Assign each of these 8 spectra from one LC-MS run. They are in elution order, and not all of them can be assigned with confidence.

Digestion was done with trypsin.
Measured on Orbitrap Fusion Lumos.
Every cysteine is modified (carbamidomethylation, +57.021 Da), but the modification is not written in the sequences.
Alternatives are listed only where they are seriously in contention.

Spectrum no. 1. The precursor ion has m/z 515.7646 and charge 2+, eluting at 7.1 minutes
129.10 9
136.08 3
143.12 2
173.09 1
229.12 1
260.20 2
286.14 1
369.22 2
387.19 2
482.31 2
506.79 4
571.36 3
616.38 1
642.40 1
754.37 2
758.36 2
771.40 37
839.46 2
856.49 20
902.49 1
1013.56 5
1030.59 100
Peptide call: no reliable match

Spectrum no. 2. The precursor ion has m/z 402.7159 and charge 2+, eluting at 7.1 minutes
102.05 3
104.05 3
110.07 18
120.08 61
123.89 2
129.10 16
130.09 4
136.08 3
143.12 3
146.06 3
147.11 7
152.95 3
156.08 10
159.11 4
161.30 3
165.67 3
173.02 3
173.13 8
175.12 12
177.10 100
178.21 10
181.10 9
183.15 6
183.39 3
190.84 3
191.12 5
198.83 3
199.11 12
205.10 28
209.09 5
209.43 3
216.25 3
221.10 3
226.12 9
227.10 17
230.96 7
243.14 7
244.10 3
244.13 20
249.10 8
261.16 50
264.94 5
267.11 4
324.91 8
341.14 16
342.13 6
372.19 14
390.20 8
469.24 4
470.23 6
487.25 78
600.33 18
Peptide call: GFLPENK (prob. 90%)
Formula: C37H57N9O11 | Matched intensity: 73%
Peaks accounted for: immonium E (102.05), immonium F (120.08), y1-H2O (129.10), y1-NH3 (130.09), y1 (147.11), a2 (177.10), internal-PE-CO (199.11), b2 (205.10), internal-PE-H2O (209.09), internal-PE (227.10), y2-H2O (243.14), y4++ (244.13), y2 (261.16), internal-PEN (341.14), y3-H2O (372.19), y3 (390.20), y4-H2O (469.24), y4-NH3 (470.23), y4 (487.25), y5 (600.33)

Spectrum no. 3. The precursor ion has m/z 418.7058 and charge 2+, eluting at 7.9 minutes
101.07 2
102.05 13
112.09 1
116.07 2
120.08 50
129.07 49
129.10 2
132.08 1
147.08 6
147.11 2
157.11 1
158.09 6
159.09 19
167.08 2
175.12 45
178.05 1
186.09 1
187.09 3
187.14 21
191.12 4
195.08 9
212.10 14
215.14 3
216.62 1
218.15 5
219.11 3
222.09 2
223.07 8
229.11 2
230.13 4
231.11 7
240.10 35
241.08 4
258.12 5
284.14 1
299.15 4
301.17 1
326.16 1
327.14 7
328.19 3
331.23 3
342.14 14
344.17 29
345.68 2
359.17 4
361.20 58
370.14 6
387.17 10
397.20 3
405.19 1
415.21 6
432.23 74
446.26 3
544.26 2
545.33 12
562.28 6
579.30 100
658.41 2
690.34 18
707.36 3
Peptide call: no reliable match

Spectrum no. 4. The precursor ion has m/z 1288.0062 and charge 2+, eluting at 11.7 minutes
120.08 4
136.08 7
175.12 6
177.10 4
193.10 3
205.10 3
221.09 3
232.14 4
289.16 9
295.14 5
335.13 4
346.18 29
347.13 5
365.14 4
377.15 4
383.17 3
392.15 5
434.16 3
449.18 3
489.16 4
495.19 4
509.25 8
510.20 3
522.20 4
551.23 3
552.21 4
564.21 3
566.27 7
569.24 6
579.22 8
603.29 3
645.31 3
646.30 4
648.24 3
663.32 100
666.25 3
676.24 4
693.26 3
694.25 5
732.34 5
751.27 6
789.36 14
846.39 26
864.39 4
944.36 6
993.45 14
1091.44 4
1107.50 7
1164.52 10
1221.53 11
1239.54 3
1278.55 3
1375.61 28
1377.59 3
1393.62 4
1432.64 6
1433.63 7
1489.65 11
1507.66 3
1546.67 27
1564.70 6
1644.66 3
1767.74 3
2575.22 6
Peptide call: no confident match

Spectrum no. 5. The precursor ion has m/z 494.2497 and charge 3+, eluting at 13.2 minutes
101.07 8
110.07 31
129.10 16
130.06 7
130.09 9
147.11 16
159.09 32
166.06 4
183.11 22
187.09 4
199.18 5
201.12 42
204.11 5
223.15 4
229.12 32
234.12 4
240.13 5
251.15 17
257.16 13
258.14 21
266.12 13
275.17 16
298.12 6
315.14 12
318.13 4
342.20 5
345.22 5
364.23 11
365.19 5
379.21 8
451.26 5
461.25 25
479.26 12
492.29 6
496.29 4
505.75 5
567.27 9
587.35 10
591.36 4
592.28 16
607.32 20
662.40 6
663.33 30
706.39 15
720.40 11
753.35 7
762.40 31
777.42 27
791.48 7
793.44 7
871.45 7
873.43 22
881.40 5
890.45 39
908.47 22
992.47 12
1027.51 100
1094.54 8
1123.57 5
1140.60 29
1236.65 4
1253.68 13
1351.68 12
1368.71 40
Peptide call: unknown

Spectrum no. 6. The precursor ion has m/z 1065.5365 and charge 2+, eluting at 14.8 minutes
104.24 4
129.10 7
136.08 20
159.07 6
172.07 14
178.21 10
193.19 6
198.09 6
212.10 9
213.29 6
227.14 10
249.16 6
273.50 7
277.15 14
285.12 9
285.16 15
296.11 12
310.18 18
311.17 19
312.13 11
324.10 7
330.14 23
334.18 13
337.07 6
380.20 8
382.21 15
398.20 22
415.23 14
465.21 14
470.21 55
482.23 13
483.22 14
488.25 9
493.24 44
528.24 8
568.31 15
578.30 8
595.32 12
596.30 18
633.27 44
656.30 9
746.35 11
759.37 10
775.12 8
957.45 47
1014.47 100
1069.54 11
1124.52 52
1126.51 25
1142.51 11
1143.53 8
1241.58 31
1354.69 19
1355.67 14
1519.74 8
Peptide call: unknown

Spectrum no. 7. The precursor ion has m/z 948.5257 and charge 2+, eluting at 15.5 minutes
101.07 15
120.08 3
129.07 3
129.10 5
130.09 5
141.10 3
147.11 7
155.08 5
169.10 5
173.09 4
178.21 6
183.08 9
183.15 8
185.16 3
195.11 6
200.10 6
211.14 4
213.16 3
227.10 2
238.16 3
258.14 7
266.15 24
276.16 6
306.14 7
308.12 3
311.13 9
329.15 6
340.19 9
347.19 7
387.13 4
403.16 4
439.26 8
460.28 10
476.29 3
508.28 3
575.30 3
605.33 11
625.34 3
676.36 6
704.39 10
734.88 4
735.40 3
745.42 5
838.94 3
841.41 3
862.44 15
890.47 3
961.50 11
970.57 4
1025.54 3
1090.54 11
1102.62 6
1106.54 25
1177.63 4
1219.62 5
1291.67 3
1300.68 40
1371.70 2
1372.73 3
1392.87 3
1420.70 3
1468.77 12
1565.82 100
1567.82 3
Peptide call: none found

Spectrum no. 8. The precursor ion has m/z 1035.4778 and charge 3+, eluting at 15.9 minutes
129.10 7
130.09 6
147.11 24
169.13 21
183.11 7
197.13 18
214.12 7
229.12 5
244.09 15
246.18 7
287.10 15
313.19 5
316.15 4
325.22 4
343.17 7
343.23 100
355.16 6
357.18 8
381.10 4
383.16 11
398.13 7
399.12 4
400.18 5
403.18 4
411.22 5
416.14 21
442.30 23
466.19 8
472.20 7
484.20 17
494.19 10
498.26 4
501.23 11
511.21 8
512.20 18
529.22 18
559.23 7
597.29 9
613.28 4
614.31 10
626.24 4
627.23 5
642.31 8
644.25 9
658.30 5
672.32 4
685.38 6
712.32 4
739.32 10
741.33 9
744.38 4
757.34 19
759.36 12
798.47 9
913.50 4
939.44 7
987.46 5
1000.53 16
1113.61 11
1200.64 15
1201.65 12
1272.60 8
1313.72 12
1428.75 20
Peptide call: not identified